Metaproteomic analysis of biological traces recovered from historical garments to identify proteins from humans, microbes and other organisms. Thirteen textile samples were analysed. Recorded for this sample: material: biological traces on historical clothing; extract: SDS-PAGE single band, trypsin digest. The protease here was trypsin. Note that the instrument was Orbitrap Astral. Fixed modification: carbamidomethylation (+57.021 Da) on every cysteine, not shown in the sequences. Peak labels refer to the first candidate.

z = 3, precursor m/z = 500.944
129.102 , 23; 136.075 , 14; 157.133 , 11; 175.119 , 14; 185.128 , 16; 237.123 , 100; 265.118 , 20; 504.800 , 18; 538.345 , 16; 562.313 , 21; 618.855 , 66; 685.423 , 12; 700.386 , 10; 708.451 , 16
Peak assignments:
y1 +R 175.119
y4 +LLH 538.345
y6 +GI 708.451
y9^2+ +GDK 504.800
y10^2+ +D 562.313
y11^2+ +I 618.855
y12^2+ +Y 700.386
b2 +TY 265.118
a2 237.123
immonium Y 136.075
Peptide call: TYIDGDKGILLHR (confident, 99%)
PTMs: none
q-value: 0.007
Observed mass: 1499.810 Da